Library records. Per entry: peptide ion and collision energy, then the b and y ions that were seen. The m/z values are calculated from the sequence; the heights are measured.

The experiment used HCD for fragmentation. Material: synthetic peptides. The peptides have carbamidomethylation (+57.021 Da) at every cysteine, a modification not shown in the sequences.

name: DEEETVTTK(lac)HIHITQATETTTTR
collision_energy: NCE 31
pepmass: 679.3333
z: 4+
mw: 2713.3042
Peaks
175.119 34 [y1]
239.635 3 [y4^2]
245.077 100 [b2]
276.167 6 [y2]
290.158 11 [y5^2]
374.119 15 [b3]
377.214 30 [y3]
405.204 4 [y7^2]
478.262 31 [y4]
503.162 11 [b4]
504.751 2 [y9^2]
555.275 4 [y10^2]
579.310 74 [y5]
604.210 6 [b5]
611.817 2 [y11^2]
612.299 9 [b15^3]
621.778 3 [b10^2]
671.352 17 [y17^3]
703.278 1 [b6]
708.352 34 [y6]
746.849 7 [b12^2]
805.418 18 [y14^2]
809.400 31 [y7]
824.086 11 [y21^3]
880.437 12 [y8]
905.476 7 [y15^2]
953.463 9 [b16^2]
956.000 17 [y16^2]
1003.987 3 [b17^2]
1006.524 22 [y17^2]
1008.496 5 [y9]
1056.058 6 [y18^2]
1106.582 9 [y19^2]
1109.543 11 [y10]
1222.627 5 [y11]
1359.686 5 [y12]
1605.776 1 [b13]
//

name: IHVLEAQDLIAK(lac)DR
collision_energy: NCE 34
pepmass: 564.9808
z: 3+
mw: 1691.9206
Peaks
175.119 19 [y1]
245.635 1 [y3^2]
251.150 17 [b2]
281.153 3 [y4^2]
290.146 9 [y2]
296.676 1 [b5^2]
332.195 3 [b6^2]
337.695 3 [y5^2]
350.219 27 [b3]
396.224 2 [b7^2]
453.738 4 [b8^2]
463.303 10 [b4]
490.262 22 [y3]
551.299 1 [y9^2]
561.299 100 [y4]
592.345 23 [b5]
663.382 19 [b6]
674.383 64 [y5]
787.467 10 [y6]
790.426 1 [y13^2]
791.441 7 [b7]
902.494 16 [y7]
906.468 42 [b8]
1019.552 11 [b9]
1132.636 1 [b10]
//

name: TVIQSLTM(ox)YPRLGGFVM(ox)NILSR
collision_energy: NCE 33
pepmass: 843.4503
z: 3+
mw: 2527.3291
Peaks
175.119 27 [y1]
201.123 100 [b2]
262.151 24 [y2]
314.207 55 [b3]
375.235 9 [y3]
442.266 8 [b4]
1052.556 67 [y9]
//

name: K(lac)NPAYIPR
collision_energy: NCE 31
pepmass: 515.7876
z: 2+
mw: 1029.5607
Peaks
175.119 10 [y1]
272.172 16 [y2]
310.182 1 [y5^2]
315.166 33 [b2]
358.708 20 [y6^2]
385.256 6 [y3]
412.219 3 [b3]
415.730 1 [y7^2]
483.256 1 [b4]
548.319 15 [y4]
619.356 8 [y5]
646.320 1 [b5]
716.409 100 [y6]
830.452 9 [y7]
//

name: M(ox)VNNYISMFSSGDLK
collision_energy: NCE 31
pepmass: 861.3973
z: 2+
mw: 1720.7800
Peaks
147.113 74 [y1]
247.111 61 [b2]
260.197 43 [y2]
361.154 28 [b3]
377.193 12 [y7^2]
432.245 23 [y4]
519.277 39 [y5]
606.309 45 [y6]
624.302 15 [y11^2]
638.260 47 [b5]
753.378 50 [y7]
838.376 6 [b7]
884.418 59 [y8]
971.450 100 [y9]
1084.534 42 [y10]
1247.598 38 [y11]
1361.641 19 [y12]
1475.683 5 [y13]
//

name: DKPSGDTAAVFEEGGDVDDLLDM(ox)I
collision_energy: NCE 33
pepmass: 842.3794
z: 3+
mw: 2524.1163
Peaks
244.129 73 [b2]
279.137 19 [y2]
394.164 23 [y3]
422.196 12 [b9^2]
507.248 8 [y4]
600.262 33 [b6]
701.310 10 [b7]
772.347 34 [b8]
843.384 42 [b9]
942.453 100 [b10]
1089.521 16 [b11]
//